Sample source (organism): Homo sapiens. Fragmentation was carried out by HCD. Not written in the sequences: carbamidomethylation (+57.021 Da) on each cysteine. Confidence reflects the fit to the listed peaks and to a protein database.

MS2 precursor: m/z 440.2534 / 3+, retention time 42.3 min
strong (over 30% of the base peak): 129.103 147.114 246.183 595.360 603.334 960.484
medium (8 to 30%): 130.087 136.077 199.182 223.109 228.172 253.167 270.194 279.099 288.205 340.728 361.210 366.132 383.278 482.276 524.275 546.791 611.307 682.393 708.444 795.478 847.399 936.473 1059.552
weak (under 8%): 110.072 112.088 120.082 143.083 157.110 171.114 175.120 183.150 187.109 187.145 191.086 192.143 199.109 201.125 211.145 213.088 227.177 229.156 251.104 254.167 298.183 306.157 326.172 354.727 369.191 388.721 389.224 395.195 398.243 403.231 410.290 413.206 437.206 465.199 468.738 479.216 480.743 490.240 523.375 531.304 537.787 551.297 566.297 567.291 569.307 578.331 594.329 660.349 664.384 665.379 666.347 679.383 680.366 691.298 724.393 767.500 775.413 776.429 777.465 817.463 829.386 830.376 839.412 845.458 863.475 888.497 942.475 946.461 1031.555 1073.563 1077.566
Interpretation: ILRPDLSYDVK (almost certain, 99%)
Calculated monoisotopic mass: 1317.7293 Da
Precursor mass error: +6.9 ppm
Intensity explained: 71%
Bonds covered: 10 of 10
Taxon: Homo sapiens
Order not shown by the fragments: none
Peaks accounted for: 603.334 is y10++; 246.183 is y2; 595.360 is b5; 147.114 is y1; 129.103 is y1-H2O; 611.307 is y5; 546.791 is y9++; 482.276 is int(LRPD); 136.077 is imm Y; 130.087 is y1-NH3; 708.444 is b6; 366.132 is int(SYD); 524.275 is y4; 199.182 is a2; 361.210 is y3; 795.478 is b7; 223.109 is int(SY-CO); 279.099 is int(YD); 936.473 is y8; 228.172 is y2-H2O; 383.278 is b3; 270.194 is int(LR); 298.183 is b5++; 777.465 is b7-H2O; 369.191 is int(RPD); 724.393 is y6; 594.329 is y10-H2O++; 691.298 is int(PDLSYD); 251.104 is int(SY); 227.177 is b2; 213.088 is int(PD); 1073.563 is b9; 537.787 is y9-H2O++; 468.738 is y8++; 326.172 is int(PDL); 398.243 is b7++; 354.727 is b6++; 839.412 is y7; 465.199 is int(SYDV); 201.125 is int(LS); 229.156 is y2-NH3; 306.157 is y5++; 578.331 is b5-NH3; 192.143 is b3++; 112.088 is imm R-NH3; 479.216 is int(DLSY); 413.206 is int(PDLS)